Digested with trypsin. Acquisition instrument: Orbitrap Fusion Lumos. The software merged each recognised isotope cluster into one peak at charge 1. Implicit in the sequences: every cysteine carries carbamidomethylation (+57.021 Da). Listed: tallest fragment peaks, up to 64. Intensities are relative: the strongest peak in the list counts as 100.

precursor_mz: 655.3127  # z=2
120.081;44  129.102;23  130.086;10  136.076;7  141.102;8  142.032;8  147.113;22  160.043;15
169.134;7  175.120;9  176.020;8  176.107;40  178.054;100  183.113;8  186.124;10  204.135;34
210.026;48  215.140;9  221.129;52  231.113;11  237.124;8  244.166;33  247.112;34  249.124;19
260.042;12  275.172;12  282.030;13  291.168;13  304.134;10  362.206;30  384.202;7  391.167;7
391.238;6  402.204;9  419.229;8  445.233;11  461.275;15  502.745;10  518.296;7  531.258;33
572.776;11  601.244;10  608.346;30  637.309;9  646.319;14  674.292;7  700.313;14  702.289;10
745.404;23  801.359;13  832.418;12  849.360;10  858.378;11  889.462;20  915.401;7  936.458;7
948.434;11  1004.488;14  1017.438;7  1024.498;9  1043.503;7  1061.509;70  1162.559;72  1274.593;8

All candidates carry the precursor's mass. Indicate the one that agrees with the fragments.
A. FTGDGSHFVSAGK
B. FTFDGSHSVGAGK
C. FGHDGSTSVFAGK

A - FTGDGSHFVSAGK.

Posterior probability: 0.99
Peaks accounted for: 147.11 y1 +K, 204.14 y2 +G, 275.17 y3 +A, 362.21 y4 +S, 461.28 y5 +V, 608.35 y6 +F, 745.40 y7 +H, 889.46 y9 +GS, 445.23 y9²⁺, 1004.49 y10 +D, 502.75 y10²⁺, 1061.51 y11 +G, 531.26 y11²⁺, 1162.56 y12 +T, 249.12 b2 +FT, 702.29 b7, 849.36 b8 +F, 948.43 b9 +V, 129.10 y1-H2O, 130.09 y1-NH3, 186.12 y2-H2O, 1043.50 y11-H2O, 572.78 y12-H2O²⁺, 231.11 b2-H2O, 1017.44 b10-H2O, 221.13 a2, 674.29 a7, 646.32 parent-H2O²⁺, 120.08 F immonium